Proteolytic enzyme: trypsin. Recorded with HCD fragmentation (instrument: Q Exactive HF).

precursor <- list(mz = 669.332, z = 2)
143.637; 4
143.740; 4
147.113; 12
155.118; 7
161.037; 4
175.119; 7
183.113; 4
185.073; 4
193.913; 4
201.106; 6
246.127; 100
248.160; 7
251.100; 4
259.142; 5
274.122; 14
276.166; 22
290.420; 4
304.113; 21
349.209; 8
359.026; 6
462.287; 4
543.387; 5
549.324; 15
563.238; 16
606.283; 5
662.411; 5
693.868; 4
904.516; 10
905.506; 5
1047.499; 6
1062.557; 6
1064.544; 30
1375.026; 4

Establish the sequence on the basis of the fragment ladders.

For precursor m/z 669.332 and charge 2+: neutral mass 1336.649 Da.

y-ion ladder, read starting at the C-terminus, from H2O plus a proton (19.018):
y1 147.113: +128.095 = K
y2 248.160: +101.047 = T
y3 349.209: +101.049 = T
y4 462.287: +113.078 = L/I
y5 549.324: +87.037 = S
y6 662.411: +113.087 = L/I
y8 904.516: +242.105 = a gap, perhaps N + Q
y9 1064.544: +160.028 = C(+57.02)
Subtracting the last y ion from MH+: 273.11 = a gap, perhaps C(+57.02) + L/I, or S + W

What the steps support is <gap 273.11>C(cam)<gap 242.105>LSLTTK; they leave the rest open. Mass does not tell L from I, so L stands for either.

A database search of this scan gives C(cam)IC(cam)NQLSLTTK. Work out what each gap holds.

C(cam)I accounts for the 273.11 gap (calc. 273.115).
NQ accounts for the 242.105 gap (calc. 242.102).
Peptide mass: 1336.648 Da (calculated).

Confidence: 0.99
Explained peaks: 147.113 [y(1)] | 246.127 [a(2)] | 248.160 [y(2)] | 274.122 [b(2)] | 349.209 [y(3)] | 462.287 [y(4)] | 549.324 [y(5)] | 662.411 [y(6)] | 904.516 [y(8)] | 1064.544 [y(9)]